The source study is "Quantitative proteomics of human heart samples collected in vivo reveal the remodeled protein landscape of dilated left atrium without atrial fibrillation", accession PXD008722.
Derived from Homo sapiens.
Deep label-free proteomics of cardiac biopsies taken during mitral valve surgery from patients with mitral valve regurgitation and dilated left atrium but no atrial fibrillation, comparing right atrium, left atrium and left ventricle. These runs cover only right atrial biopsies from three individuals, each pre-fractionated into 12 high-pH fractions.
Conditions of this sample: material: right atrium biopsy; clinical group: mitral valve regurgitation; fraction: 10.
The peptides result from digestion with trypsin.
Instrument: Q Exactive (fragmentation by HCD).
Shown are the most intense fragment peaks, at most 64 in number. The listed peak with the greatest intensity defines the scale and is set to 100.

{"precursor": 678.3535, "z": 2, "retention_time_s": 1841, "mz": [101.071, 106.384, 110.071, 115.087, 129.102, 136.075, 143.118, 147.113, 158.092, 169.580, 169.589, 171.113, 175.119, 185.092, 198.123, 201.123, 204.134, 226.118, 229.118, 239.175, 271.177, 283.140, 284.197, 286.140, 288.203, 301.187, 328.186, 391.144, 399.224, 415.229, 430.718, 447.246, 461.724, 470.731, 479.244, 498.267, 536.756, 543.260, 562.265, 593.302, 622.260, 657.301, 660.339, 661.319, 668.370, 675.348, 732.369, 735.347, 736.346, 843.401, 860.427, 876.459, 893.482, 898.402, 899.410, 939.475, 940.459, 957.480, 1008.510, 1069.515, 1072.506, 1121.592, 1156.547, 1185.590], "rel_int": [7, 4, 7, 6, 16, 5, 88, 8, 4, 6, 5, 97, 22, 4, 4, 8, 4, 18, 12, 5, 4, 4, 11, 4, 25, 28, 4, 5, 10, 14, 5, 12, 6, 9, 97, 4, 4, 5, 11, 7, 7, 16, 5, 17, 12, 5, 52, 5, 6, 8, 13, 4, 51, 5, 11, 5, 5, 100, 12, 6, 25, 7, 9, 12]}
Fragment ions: 101.071 [imm Q]; 129.102 [y1-H2O]; 143.118 [a2]; 147.113 [y1]; 171.113 [b2]; 198.123 [internal PQ-CO]; 201.123 [internal LD-CO]; 204.134 [y2]; 226.118 [internal PQ]; 229.118 [internal LD]; 283.140 [internal PQG]; 284.197 [b3]; 301.187 [y3]; 328.186 [internal VLD]; 399.224 [b4]; 415.229 [y4]; 430.718 [y8++]; 447.246 [y9-CH4SO++]; 470.731 [y9-NH3++]; 479.244 [y9++]; 498.267 [y5-CH4SO]; 536.756 [y10++]; 543.260 [internal PQGLM(+15.99)]; 562.265 [y5]; 593.302 [y11++]; 657.301 [internal PQGLM(+15.99)N]; 668.370 [y7-CH4SO]; 675.348 [y6]; 732.369 [y7]; 843.401 [y8-NH3]; 860.427 [y8]; 893.482 [y9-CH4SO]; 940.459 [y9-NH3]; 957.480 [y9]; 1008.510 [y10-CH4SO]; 1072.506 [y10]; 1121.592 [y11-CH4SO]; 1185.590 [y11]
Call: AVLDPQGLM(+15.99)NPGK
P(correct): 0.99
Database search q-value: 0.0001
From protein: Probable D-lactate dehydrogenase, mitochondrial (LDHD, Q86WU2)
Position in protein: 493-505
Organism: Homo sapiens
Order not shown by the fragments: A1-V2
Likely co-fragmented peptide: TPSGLYLGTC(+57.02)ER, charge 2, m/z 677.33; its peaks: 175.119 [y1]; 286.140 [b3]; 622.260 [y5]; 735.347 [y6]; 898.402 [y7]